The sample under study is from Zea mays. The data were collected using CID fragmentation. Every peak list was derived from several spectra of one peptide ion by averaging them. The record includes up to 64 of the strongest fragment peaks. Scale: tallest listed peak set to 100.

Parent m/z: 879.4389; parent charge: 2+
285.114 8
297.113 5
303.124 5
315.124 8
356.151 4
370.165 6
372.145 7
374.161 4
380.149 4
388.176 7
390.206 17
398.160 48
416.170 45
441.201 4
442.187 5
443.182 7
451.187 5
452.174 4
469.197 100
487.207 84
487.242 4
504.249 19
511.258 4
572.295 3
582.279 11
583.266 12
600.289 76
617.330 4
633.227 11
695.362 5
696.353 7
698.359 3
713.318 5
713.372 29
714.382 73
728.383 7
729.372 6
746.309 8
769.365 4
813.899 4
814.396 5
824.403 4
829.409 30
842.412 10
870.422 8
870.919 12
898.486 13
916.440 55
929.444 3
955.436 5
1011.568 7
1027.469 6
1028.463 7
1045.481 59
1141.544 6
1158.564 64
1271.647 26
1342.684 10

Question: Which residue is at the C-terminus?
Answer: K, lysine.

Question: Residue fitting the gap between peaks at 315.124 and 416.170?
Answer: The gap amounts to 101.046; the matching residue is threonine (T) at residue mass 101.048.

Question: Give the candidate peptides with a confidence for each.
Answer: (+42.01)-ASNTAILESDPLNWGK, probability 99%

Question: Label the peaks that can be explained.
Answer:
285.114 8 int. SNT-H2O
297.113 5 b3-H2O
303.124 5 int. SNT
315.124 8 b3
356.151 4 ?
370.165 6 ?
372.145 7 ?
374.161 4 int. SNTA
380.149 4 ?
388.176 7 a4
390.206 17 y3
398.160 48 b4-H2O
416.170 45 b4
441.201 4 ?
442.187 5 ?
443.182 7 ?
451.187 5 ?
452.174 4 ?
469.197 100 b5-H2O
487.207 84 b5
487.242 4 ?
504.249 19 y4
511.258 4 int. PLNW
572.295 3 a6
582.279 11 b6-H2O
583.266 12 b6-NH3
600.289 76 b6
617.330 4 y5
633.227 11 ?
695.362 5 b7-H2O
696.353 7 ?
698.359 3 ?
713.318 5 ?
713.372 29 b7
714.382 73 y6
728.383 7 ?
729.372 6 ?
746.309 8 ?
769.365 4 ?
813.899 4 y15-H2O(2+)
814.396 5 y15-NH3(2+)
824.403 4 b8-H2O
829.409 30 y7
842.412 10 b8
870.422 8 precursor-H2O(2+)
870.919 12 precursor-NH3(2+)
898.486 13 ?
916.440 55 y8
929.444 3 b9
955.436 5 ?
1011.568 7 ?
1027.469 6 ?
1028.463 7 y9-NH3
1045.481 59 y9
1141.544 6 ?
1158.564 64 y10
1271.647 26 y11
1342.684 10 y12

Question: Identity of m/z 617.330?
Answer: m/z 617.330: y5, the last 5 residues (LNWGK), charge 1+.

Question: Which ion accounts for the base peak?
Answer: m/z 469.197 corresponds to b5-H2O, i.e. the first 5 residues (ASNTA), charge 1+ after loss of water.